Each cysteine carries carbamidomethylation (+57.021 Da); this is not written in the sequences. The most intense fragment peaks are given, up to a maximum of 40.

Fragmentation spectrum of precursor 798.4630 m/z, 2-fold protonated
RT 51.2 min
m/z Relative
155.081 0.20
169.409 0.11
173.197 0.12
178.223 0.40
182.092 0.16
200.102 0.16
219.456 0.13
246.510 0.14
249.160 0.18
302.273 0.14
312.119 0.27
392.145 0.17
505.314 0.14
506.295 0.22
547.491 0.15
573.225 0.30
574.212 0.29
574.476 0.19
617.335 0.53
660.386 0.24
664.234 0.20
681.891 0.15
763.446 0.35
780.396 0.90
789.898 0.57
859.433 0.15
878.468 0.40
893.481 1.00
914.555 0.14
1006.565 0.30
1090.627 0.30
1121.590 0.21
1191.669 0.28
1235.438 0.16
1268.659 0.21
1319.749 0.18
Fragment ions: y(7)+ 763.446; y(8)+ 878.468; y(10)+ 1090.627; y(11)+ 1191.669; y(12)+ 1319.749; y(12)++ 660.386; b(4)+ 506.295; a(2)+ 249.160
Best hit: YLKTLVDVGLGYVR
Conf.: good
Alternatives: none found
Mods: none
Chemical formula: C75H122N18O20
Calculated monoisotopic mass: 1594.9083 Da
Matched intensity: 22%
Cleavages seen: 5 of 13
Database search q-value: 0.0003
Apparently also in the isolation window: QAEFDILYGQGISR, 2+, precursor 798.90. Ions: b(2)+ 200.102; y(6)+ 617.335; y(7)+ 780.396; y(8)+ 893.481; y(9)+ 1006.565; y(10)+ 1121.590; y(11)+ 1268.659

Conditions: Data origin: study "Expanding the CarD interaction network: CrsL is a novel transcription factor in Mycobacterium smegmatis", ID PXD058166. Source organism: Mycolicibacterium smegmatis. Anti-FLAG M2 resin immunoprecipitation from lysates, elution with 3x FLAG peptide, tryptic digestion; nanoLC on Acclaim PepMap100 50 cm column coupled to Orbitrap Fusion Lumos, label-free. Sample details: material: cells; genotype: ApeB-FLAG; treatment: anhydrotetracycline induction; dose: 10 ng/mL anhydrotetracycline; time: exponential phase (6 h); medium: Middlebrook 7H9 with 0.2% glycerol and 0.05% Tween 80; extract: anti-FLAG immunoprecipitation eluate. The sample was digested using trypsin. Instrument: Orbitrap Fusion Lumos (fragmentation by HCD).